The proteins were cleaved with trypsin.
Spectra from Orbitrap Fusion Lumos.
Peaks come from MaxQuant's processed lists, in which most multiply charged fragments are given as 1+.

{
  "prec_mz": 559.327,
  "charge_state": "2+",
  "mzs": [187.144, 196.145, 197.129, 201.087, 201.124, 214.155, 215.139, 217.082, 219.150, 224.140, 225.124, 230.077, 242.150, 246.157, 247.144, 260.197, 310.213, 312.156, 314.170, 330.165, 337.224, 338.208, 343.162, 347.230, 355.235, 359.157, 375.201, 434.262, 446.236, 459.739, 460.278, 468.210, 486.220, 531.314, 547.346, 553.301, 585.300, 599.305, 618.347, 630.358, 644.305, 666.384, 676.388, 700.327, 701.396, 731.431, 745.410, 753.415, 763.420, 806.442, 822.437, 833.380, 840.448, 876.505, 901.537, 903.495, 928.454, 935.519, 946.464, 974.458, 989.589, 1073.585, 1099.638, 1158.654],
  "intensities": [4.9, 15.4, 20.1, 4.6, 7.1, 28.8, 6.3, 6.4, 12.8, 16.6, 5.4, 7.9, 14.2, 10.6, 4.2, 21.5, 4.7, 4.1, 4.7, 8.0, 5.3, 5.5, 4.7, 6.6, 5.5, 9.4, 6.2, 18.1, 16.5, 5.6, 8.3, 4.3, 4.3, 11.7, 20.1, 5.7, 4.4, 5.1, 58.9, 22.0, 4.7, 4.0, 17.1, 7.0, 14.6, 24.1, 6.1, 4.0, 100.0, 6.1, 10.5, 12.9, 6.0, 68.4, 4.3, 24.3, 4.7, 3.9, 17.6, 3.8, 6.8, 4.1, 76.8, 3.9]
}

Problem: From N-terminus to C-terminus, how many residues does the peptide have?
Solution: Residues: 10.

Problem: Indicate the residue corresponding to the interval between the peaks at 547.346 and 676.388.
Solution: The peaks are 129.042 apart, matching glutamate (E) with residue mass 129.043.

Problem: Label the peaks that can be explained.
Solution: 260.197 y2; 347.230 y3; 434.262 y4; 547.346 y5; 676.388 y6; 763.420 y7; 876.505 y8; 989.589 y9; 242.150 b2; 355.235 b3; 745.410 y7-H2O; 224.140 b2-H2O; 225.124 b2-NH3; 337.224 b3-H2O; 338.208 b3-NH3; 553.301 b5-H2O; 666.384 b6-H2O; 753.415 b7-H2O; 840.448 b8-H2O; 214.155 a2; 201.124 internal IS; 217.082 internal SE; 312.156 internal ISE-H2O; 330.165 internal ISE

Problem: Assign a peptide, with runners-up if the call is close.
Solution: {"QLISEISSIK": "confident"}

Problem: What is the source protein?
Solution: Transcriptional regulatory protein SIN3 (SIN3, P22579), residues 947 to 956.

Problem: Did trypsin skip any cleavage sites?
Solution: Count: 0.

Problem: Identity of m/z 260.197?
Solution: Peak m/z 260.197 -> y2: the last 2 residues (IK), charge 1+.

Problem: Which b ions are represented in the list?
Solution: b2 and b3.